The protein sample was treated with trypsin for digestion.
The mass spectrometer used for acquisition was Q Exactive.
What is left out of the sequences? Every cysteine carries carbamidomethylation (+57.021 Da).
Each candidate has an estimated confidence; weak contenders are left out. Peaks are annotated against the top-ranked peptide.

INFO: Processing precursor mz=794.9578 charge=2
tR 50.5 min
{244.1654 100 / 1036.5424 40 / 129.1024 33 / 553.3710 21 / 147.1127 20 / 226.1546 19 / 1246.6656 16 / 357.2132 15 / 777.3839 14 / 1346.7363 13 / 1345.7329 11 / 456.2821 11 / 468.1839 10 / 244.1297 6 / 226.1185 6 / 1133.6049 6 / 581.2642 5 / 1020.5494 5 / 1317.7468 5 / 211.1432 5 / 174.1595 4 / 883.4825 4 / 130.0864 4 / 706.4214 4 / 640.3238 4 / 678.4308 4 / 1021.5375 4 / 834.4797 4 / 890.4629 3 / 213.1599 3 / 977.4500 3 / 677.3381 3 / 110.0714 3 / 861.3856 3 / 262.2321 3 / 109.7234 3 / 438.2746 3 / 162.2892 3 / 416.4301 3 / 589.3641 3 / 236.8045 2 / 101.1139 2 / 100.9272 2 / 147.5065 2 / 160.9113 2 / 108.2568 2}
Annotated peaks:
- 110.0714: immonium H
- 129.1024: y1-H2O
- 130.0864: y1-NH3
- 147.1127: y1
- 211.1432: int PL
- 213.1599: int VL
- 226.1185: b3-H2O
- 226.1546: y2-H2O
- 244.1297: b3
- 244.1654: y2
- 357.2132: b4
- 438.2746: b5-H2O
- 456.2821: b5
- 553.3710: y5
- 678.4308: a7
- 706.4214: b7
- 834.4797: b9
- 883.4825: y9
- 1020.5494: y10
- 1036.5424: b11
- 1133.6049: b12
- 1246.6656: b13
- 1317.7468: a14
- 1345.7329: b14
- 1346.7363: b14+i
Interpretation: GSVLVLHGASDPLVPK (prob. 0.99)
Formula: C72H121N19O21 | Calculated monoisotopic mass: 1587.8984 Da | Mass error: +1.6 ppm | Share of listed intensity explained: 82% | Backbone bonds with an ion: 11 of 15 | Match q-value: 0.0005 | Precursor neutral mass: 1587.901 Da